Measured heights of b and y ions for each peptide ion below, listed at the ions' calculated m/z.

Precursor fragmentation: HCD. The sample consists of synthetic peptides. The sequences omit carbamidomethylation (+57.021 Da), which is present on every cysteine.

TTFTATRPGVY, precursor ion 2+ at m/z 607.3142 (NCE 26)
182.081 [22.7] y1
203.103 [85.9] b2
281.150 [4.5] y2
296.166 [0.6] y5 2+
338.171 [1.2] y3
350.171 [10.4] b3
382.208 [0.8] y7 2+
390.206 [0.7] b7 2+
432.732 [3.2] y8 2+
435.224 [47.3] y4
451.219 [15.4] b4
467.243 [1.6] b9 2+
506.267 [37.2] y9 2+
516.777 [8.8] b10 2+
522.256 [3.8] b5
556.790 [2.2] y10 2+
591.325 [18.8] y5
623.304 [1.1] b6
692.373 [64.3] y6
763.410 [84.9] y7
779.405 [31.1] b7
864.457 [100.0] y8
933.479 [2.4] b9
1011.526 [94.6] y9
1032.547 [7.5] b10
1112.573 [2.1] y10

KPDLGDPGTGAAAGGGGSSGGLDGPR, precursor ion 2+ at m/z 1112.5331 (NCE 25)
175.119 [1.3] y1
226.155 [7.1] b2
272.172 [0.8] y2
329.193 [49.0] y3
341.182 [9.2] b3
454.266 [3.9] b4
511.287 [3.0] b5
626.314 [100.0] b6
780.389 [1.1] b8
799.880 [5.4] y20 2+
881.436 [2.7] b9
902.433 [1.1] y10
959.454 [1.4] y11
999.959 [6.1] y24 2+
1009.495 [1.7] b11
1016.476 [2.7] y12
1048.486 [6.0] y25 2+
1073.497 [5.0] y13
1080.532 [2.4] b12
1144.534 [2.9] y14
1151.569 [1.7] b13
1215.571 [3.2] y15
1286.608 [1.1] y16
1343.630 [4.3] y17
1598.752 [45.0] y20
1883.884 [1.4] y23
1895.873 [5.9] b23

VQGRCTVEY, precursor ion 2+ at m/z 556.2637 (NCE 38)
182.081 [100.0] y1
228.134 [26.6] b2
285.156 [2.0] b3
301.147 [2.6] b5 2+
311.124 [4.4] y2
351.671 [10.2] b6 2+
401.205 [0.6] b7 2+
441.257 [15.2] b4
465.727 [0.5] b8 2+
511.240 [1.3] y4
601.287 [8.3] b5
702.335 [78.8] b6
801.404 [42.6] b7
827.372 [2.0] y6
884.393 [75.9] y7
930.446 [36.0] b8
1012.452 [20.9] y8

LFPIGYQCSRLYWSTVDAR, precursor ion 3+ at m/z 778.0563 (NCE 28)
175.119 [2.7] y1
246.156 [28.2] y2
261.160 [15.1] b2
358.213 [3.3] b3
361.183 [0.6] y3
460.251 [0.8] y4
471.297 [0.7] b4
561.299 [2.0] y5
648.331 [5.3] y6
677.349 [2.2] y11 2+
757.364 [6.4] y12 2+
821.394 [11.3] y13 2+
834.410 [6.3] y7
902.925 [11.1] y14 2+
931.436 [83.3] y15 2+
987.978 [19.9] y16 2+
997.474 [0.9] y8
1036.505 [100.0] y17 2+
1110.039 [1.5] y18 2+
1110.558 [2.8] y9

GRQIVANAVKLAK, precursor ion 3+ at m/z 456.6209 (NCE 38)
147.113 [26.4] y1
171.598 [3.4] b3 2+
218.150 [30.9] y2
228.140 [2.5] b4 2+
230.168 [0.7] y4 2+
277.674 [2.6] b5 2+
279.702 [2.3] y5 2+
313.193 [1.3] b6 2+
315.221 [4.5] y6 2+
331.234 [34.3] y3
342.188 [80.3] b3
370.214 [1.6] b7 2+
372.242 [3.9] y7 2+
405.733 [4.1] b8 2+
407.761 [3.1] y8 2+
455.267 [100.0] b9 2+
455.272 [100.0] b4
459.329 [28.4] y4
519.314 [0.5] b10 2+
554.341 [35.0] b5
558.397 [13.5] y5
575.856 [2.3] b11 2+
625.378 [20.4] b6
629.434 [11.6] y6
739.421 [14.5] b7
743.477 [7.8] y7
810.458 [7.2] b8
814.515 [7.5] y8
909.526 [4.4] b9
913.583 [0.5] y9
1037.621 [0.4] b10

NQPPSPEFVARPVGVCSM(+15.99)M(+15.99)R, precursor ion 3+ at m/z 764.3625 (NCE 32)
175.119 [8.8] y1
243.109 [49.2] b2
340.162 [8.1] b3
648.305 [2.4] y11 2+
771.373 [12.3] y13 2+
835.894 [8.0] y14 2+
884.421 [26.5] y15 2+
927.937 [14.1] y16 2+
976.463 [56.2] y17 2+
985.467 [9.2] b18 2+
1024.989 [100.0] y18 2+
1068.464 [3.6] y9

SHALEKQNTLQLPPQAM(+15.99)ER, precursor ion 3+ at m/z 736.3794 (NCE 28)
175.119 [3.8] y1
225.098 [24.4] b2
226.102 [2.4] y3 2+
296.135 [12.0] b3
374.176 [6.0] y6 2+
409.219 [5.6] b4
422.703 [67.5] y7 2+
479.245 [2.9] y8 2+
505.257 [6.6] b9 2+
538.262 [9.0] b5
543.274 [1.6] y9 2+
561.799 [8.7] b10 2+
625.828 [27.5] b11 2+
666.357 [2.9] b6
682.370 [15.9] b12 2+
707.361 [1.9] y12 2+
747.345 [18.9] y6
794.416 [3.3] b7
844.398 [100.0] y7
908.458 [2.1] b8
956.501 [4.3] y16 2+
957.482 [15.6] y8
992.020 [5.4] y17 2+
1009.506 [3.3] b9
1085.541 [10.6] y9
1122.590 [5.6] b10
1198.625 [1.9] y10
1250.649 [6.0] b11
1363.733 [10.5] b12

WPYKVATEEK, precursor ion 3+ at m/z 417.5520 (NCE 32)
147.113 [51.2] y1
203.103 [5.3] y3 2+
253.626 [1.9] y4 2+
276.155 [64.4] y2
402.727 [14.0] y7 2+
405.198 [19.0] y3
447.203 [3.6] b3
484.258 [9.8] y8 2+
506.246 [62.3] y4
532.785 [43.7] y9 2+
577.283 [100.0] y5
676.351 [87.1] y6
804.446 [69.4] y7
967.509 [26.7] y8

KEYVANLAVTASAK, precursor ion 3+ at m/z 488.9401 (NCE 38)
147.113 [35.9] y1
211.108 [1.5] b3 2+
218.150 [37.9] y2
239.137 [1.9] y5 2+
258.145 [17.7] b2
260.642 [1.0] b4 2+
288.671 [2.4] y6 2+
296.160 [5.7] b5 2+
305.182 [71.0] y3
353.182 [7.8] b6 2+
376.219 [49.7] y4
409.724 [3.4] b7 2+
421.208 [14.0] b3
477.267 [100.0] y5
520.277 [40.9] b4
576.335 [90.4] y6
591.314 [33.9] b5
647.372 [48.3] y7
705.357 [51.4] b6
760.456 [3.8] y8
818.441 [13.4] b7
889.478 [4.5] b8

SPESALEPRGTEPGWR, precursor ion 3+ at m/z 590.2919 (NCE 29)
175.119 [3.2] y1
185.092 [19.0] b2
258.140 [1.4] y4 2+
314.135 [11.7] b3
361.198 [0.4] y2
401.167 [3.3] b4
418.220 [0.3] y3
472.204 [2.7] b5
484.246 [0.3] b9 2+
515.273 [12.7] y4
528.273 [61.8] y9 2+
563.280 [0.7] b11 2+
585.288 [2.1] b6
592.794 [16.2] y10 2+
627.802 [0.7] b12 2+
644.315 [0.6] y5
649.336 [31.2] y11 2+
684.855 [31.9] y12 2+
704.839 [0.5] b14 2+
714.330 [2.1] b7
728.371 [100.0] y13 2+
745.363 [0.4] y6
792.892 [81.7] y14 2+
797.878 [1.6] b15 2+
802.384 [1.6] y7
811.383 [0.4] b8
841.418 [6.4] y15 2+

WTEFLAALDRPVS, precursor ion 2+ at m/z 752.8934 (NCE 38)
106.050 [1.0] y1
288.134 [17.8] b2
302.171 [16.2] y3
417.177 [13.0] b3
458.272 [43.7] y4
564.245 [2.7] b4
573.299 [19.5] y5
677.329 [1.5] b5
686.383 [27.3] y6
757.420 [60.4] y7
828.457 [100.0] y8
941.541 [45.8] y9
1088.610 [32.9] y10
1203.616 [1.5] b10
1217.652 [32.6] y11
1300.668 [1.4] b11
1318.700 [17.8] y12